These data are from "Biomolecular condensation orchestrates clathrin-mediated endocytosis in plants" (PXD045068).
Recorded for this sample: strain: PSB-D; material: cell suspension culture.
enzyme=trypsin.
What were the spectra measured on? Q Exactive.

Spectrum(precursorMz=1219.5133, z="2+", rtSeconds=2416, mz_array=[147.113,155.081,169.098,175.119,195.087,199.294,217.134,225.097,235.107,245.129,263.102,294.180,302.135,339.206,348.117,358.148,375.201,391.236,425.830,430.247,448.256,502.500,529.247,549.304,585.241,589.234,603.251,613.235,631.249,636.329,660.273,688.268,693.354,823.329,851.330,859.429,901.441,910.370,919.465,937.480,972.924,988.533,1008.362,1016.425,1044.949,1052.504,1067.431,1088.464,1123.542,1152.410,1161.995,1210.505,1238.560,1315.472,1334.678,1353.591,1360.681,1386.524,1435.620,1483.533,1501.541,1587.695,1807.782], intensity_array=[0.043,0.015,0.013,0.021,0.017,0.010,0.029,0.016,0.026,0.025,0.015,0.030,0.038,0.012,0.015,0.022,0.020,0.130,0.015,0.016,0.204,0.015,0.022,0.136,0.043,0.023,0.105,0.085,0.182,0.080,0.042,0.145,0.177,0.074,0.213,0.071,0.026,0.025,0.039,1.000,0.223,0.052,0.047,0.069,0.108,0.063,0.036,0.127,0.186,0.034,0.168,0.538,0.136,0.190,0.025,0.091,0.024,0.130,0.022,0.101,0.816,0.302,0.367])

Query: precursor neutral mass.
2437.012 Da, i.e. (m/z − 1.00728) × 2.

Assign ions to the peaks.
147.113 y(1)
155.081 int(GP)
195.087 int(HG)
217.134 int(PF-CO)
225.097 int(SH)
235.107 a(2)
245.129 int(PF)
263.102 b(2)
294.180 y(2)
358.148 int(HGY)
391.236 y(3)
430.247 y(4)-H2O
448.256 y(4)
549.304 y(5)
603.251 a(6)
613.235 b(6)-H2O
631.249 b(6)
636.329 y(6)
660.273 a(7)
688.268 b(7)
693.354 y(7)
851.330 b(8)
919.465 y(9)-H2O
937.480 y(9)
972.924 y(18)^2
1016.425 y(19)^2
1044.949 y(20)^2
1052.504 y(10)
1067.431 b(10)-H2O
1088.464 y(21)^2
1123.542 y(11)
1161.995 y(22)^2
1210.505 precursor-H2O^2
1238.560 y(12)
1315.472 b(12)
1353.591 y(13)
1386.524 b(13)
1483.533 b(14)-H2O
1501.541 b(14)
1587.695 y(15)
1807.782 y(17)

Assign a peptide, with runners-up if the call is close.
DFSGSHGYSFDDADPFGSTGPFK, 99%

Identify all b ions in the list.
b2, b6, b7, b8, b12, b13 and b14.